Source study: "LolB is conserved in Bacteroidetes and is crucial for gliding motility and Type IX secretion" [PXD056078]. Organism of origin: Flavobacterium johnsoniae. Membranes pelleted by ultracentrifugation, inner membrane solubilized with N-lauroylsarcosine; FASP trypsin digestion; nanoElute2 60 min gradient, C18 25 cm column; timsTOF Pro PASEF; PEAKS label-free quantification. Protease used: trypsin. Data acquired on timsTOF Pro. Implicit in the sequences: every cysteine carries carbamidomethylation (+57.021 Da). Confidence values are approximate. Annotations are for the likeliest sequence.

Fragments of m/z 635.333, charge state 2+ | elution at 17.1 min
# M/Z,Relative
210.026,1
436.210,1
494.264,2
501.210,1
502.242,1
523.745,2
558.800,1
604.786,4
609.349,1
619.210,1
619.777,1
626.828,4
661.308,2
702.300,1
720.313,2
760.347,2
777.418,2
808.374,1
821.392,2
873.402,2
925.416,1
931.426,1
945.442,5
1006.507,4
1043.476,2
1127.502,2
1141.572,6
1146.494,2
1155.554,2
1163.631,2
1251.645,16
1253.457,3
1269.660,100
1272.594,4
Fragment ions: b(5) = 609.349; prec-NH3²⁺ = 626.828; y(5) = 661.308; y(6) = 808.374; y(7) = 945.442; y(9) = 1141.572; prec = 1269.660
Best hit: KPVHFEEIDR
Match probability: 90%
Also possible: n/a
Monoisotopic mass: 1268.6513 Da; Explained intensity: 65%; Observed mass: 1268.651 Da